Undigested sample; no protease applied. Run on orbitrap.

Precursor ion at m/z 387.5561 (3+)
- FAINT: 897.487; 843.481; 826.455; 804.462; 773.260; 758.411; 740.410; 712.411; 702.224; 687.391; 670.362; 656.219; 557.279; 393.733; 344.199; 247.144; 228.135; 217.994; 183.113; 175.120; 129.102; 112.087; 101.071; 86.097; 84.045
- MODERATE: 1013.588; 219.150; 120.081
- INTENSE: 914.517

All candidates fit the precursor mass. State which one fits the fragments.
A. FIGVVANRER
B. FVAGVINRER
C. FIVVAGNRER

Answer: B (FVAGVINRER).

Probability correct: 0.99
Peak labels: y1 (175.12), y5 (687.39), y5^2+ (344.20), y6^2+ (393.73), y7 (843.48), y8 (914.52), y9 (1013.59), b2 (247.14), y4-NH3 (557.28), y5-NH3 (670.36), y7-NH3 (826.46), y8-NH3 (897.49), a2 (219.15), int. IN (228.14), immonium E-H2O (84.05), immonium L/I (86.10), immonium R-NH3 (112.09), immonium F (120.08)